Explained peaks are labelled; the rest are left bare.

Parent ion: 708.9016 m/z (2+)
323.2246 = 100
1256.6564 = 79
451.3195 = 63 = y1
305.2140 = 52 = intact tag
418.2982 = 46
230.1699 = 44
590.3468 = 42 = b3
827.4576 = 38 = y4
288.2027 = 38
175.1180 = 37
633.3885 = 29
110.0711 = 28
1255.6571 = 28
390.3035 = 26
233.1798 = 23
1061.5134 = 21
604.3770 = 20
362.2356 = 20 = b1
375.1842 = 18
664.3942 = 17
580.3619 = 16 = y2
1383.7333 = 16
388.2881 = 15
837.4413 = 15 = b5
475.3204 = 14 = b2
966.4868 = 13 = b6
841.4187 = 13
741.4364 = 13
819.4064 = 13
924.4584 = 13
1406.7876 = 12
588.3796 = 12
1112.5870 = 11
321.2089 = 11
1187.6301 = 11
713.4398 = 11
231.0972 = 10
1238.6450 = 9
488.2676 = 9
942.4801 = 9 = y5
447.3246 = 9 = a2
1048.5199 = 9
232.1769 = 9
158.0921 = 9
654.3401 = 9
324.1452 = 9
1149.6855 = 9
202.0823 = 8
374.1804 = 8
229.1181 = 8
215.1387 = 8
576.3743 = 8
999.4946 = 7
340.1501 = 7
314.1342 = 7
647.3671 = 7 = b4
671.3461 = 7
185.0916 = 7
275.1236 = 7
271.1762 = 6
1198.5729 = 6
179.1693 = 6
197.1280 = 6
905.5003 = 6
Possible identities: {"[+304.2071]-GLDGW[+3.9949]EK[+304.2071]": "90%"}
Mods: a TMTpro tag on the N-terminus, oxidation to kynurenine on W5 and a TMTpro tag on K7; Calculated monoisotopic mass: 1415.7906 Da; Mass error: -1.4 ppm; Protein's organism: Mus musculus; Precursor neutral mass: 1415.789 Da

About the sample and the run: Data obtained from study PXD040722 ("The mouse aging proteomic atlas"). Sample source (organism): Mus musculus. Recorded for this sample: strain: C57BL/6J; genotype: wild type; mixed in run: ages 6, 15, 24 and 30 months. Digestion: trypsin. The instrument was Orbitrap Fusion Lumos.